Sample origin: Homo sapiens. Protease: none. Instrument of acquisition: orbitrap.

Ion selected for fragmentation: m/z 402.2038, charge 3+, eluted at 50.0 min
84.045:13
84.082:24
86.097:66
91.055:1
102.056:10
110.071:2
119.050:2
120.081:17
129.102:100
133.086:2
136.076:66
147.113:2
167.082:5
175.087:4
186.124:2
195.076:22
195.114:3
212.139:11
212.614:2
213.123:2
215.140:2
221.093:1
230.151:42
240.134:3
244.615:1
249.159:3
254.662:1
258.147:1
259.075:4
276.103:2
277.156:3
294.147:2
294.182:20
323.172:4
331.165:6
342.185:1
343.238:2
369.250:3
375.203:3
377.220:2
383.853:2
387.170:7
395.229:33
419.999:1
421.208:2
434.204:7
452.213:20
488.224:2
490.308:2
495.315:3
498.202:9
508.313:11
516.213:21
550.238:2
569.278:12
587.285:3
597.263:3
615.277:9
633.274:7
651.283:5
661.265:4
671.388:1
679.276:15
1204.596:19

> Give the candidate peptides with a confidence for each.
EM(+15.99)KEYITKF (0.99)

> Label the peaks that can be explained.
294.182 is y2, 395.229 is y3, 508.313 is y4, 254.662 is y4++, 277.156 is y2-NH3, 377.220 is y3-H2O, 490.308 is y4-H2O, 259.075 is b2-H2O, 387.170 is b3-H2O, 516.213 is b4-H2O, 679.276 is b5-H2O, 102.056 is a1, 1204.596 is p, 212.139 is TK-H2O internal, 215.140 is IT internal, 230.151 is TK internal, 240.134 is KE-H2O internal, 258.147 is KE internal, 421.208 is KEY internal, 84.045 is imm. E-H2O, 84.082 is imm. K-NH3, 86.097 is imm. L/I, 120.081 is imm. F, 136.076 is imm. Y

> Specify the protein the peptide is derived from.
Kinetochore-associated protein DSN1 homolog (DSN1, Q9H410), residues 210 to 218.